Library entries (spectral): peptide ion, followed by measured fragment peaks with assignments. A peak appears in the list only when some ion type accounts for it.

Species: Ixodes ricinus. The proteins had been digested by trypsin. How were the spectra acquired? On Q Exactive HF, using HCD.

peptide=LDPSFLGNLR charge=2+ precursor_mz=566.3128
120.081,0.39 "imm(F)"
157.097,0.33 "internal PS-CO"
185.092,0.41 "internal PS"
201.123,0.25 "a2"
332.163,0.19 "internal PSF"
452.257,0.42 "y8 2+"
459.266,0.63 "y4"
572.354,0.70 "y5"
719.419,0.86 "y6"
806.455,1.00 "y7"
903.500,0.47 "y8"
Est. probability: 0.99